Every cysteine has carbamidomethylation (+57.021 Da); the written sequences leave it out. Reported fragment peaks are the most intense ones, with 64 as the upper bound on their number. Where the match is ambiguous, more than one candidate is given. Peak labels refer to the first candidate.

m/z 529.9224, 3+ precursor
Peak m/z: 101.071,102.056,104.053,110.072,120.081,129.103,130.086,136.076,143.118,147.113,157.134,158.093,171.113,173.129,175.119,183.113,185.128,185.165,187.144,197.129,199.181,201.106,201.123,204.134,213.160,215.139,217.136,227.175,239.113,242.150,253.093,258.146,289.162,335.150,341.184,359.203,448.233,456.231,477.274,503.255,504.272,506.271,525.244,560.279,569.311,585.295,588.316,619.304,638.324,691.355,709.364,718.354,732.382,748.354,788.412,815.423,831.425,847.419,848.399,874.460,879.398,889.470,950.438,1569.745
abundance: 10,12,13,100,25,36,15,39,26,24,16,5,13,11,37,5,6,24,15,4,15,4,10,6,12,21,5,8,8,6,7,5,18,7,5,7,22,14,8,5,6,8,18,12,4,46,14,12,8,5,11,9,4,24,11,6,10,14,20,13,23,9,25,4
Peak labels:
104.053: immonium M
110.072: immonium H
136.076: immonium Y
157.134: int AL-CO
158.093: y1-NH3
175.119: y1
185.128: int AL
239.113: b2
335.150: y2
448.233: y3
525.244: b5
585.295: y4
638.324: b6
691.355: b7-H2O
709.364: b7
748.354: y5
879.398: y6
950.438: y7
Peptide candidates:
  HTTNALAMYHLCR (0.99)
Mods: only the fixed ones; Chemical formula: C67H106N22O19S2; Monoisotopic mass: 1586.7446 Da; Precursor error: +0.5 ppm; Intensity explained: 44%; Protein match: GPI-anchor transamidase subunit 8 (GPI8) (Tb10.61.3060, Q388L3); Protein's organism: Trypanosoma brucei; Neutral mass: 1586.745 Da; Residues whose order the peaks leave open: H1-T2, T3-A5

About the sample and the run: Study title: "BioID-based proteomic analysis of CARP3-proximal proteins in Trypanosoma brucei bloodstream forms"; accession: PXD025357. Origin (species): Trypanosoma brucei. Digestion: trypsin. Acquired on Q Exactive. Fragment peaks have been charge-reduced to 1+ wherever their charge could be determined.